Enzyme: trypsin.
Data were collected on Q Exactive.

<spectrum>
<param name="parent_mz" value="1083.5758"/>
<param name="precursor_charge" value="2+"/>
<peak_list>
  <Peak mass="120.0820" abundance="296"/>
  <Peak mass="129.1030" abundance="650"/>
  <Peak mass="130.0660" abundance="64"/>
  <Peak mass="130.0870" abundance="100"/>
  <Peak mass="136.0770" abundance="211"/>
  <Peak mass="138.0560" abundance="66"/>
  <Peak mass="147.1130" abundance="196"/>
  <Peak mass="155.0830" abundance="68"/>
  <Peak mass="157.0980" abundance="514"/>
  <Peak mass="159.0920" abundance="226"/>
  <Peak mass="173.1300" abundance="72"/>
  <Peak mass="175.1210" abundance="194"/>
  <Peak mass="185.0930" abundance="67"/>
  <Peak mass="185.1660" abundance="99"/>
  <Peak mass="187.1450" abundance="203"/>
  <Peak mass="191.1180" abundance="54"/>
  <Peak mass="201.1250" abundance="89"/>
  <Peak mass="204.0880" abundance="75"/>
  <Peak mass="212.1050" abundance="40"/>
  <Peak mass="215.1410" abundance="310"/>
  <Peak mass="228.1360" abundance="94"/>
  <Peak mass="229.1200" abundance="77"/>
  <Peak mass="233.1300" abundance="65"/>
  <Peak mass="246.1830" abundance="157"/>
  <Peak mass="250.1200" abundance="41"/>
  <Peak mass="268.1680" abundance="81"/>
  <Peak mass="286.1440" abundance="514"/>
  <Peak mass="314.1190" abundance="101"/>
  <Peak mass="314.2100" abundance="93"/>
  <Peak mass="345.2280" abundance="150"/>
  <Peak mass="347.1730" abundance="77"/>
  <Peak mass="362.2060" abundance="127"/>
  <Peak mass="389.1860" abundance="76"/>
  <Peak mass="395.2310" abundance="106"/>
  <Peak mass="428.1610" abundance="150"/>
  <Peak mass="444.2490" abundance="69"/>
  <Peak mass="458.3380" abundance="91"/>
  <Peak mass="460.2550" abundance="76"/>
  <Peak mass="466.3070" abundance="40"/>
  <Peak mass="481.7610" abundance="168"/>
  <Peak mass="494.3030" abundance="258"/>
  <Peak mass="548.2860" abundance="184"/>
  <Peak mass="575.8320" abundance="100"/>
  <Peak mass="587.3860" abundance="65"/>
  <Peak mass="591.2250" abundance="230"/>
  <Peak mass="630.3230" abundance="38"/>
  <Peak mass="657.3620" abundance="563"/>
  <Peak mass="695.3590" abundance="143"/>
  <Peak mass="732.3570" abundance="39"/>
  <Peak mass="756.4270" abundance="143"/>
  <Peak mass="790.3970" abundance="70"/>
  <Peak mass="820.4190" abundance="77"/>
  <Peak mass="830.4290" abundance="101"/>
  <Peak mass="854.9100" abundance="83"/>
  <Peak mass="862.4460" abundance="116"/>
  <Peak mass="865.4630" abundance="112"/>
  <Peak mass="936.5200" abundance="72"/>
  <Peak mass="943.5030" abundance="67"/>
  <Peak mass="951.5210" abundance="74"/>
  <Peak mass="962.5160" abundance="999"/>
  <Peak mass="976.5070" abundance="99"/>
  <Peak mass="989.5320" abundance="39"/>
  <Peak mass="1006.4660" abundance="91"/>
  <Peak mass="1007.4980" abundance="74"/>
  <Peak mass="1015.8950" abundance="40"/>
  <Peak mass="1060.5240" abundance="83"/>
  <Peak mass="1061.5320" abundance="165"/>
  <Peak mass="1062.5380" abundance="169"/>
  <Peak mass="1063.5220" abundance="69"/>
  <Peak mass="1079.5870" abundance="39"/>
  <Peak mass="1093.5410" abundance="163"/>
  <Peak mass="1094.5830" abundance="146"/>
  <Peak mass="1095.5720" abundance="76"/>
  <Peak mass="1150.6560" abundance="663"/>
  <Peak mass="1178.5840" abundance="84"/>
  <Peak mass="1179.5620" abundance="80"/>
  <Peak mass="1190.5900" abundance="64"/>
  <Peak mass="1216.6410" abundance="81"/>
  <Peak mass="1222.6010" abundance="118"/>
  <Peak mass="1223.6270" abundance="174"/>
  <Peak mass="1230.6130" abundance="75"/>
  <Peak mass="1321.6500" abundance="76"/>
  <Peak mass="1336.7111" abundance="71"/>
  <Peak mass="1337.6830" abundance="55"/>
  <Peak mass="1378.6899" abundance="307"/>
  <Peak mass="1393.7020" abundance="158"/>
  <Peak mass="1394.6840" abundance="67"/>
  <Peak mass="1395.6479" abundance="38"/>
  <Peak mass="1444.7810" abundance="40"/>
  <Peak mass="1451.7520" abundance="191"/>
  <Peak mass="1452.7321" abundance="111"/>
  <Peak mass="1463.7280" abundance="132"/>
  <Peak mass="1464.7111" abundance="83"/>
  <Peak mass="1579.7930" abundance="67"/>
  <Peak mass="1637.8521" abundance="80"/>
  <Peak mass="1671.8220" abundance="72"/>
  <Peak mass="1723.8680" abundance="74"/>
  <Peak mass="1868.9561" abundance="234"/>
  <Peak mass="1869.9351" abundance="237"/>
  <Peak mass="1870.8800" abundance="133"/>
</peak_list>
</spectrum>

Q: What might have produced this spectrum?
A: TLVESGKDIESAYWELVVK
Confidence: near certain, 99%
Also possible: -

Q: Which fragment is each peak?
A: y1-H2O at 129.1030, y1-NH3 at 130.0870, immonium Y at 136.0770, y1 at 147.1130, immonium W at 159.0920, a2 at 187.1450, b2 at 215.1410, y2 at 246.1830, b3 at 314.2100, y4 at 458.3380, y5 at 587.3860, y6-NH3 at 756.4270, b14(2+) at 790.3970, b8 at 830.4290, b15(2+) at 854.9100, y15(2+) at 862.4460, y7 at 936.5200, b9 at 943.5030, y17(2+) at 976.5070, y8-H2O at 989.5320, y9 at 1094.5830, y10 at 1223.6270, b12 at 1230.6130, y11 at 1336.7111, b13 at 1393.7020, y12 at 1451.7520, b14 at 1579.7930, y15 at 1723.8680

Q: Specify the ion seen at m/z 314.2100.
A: m/z 314.2100 is identified as b3, representing the first 3 residues (TLV), charge 1+.

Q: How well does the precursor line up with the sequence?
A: Theoretical m/z 1083.5701; mass error +5.3 ppm.

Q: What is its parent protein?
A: Transaldolase (AN1_LOCUS22108, A0A654G0W2), residues 134 to 152 (not unique: other genes encoding it, 1).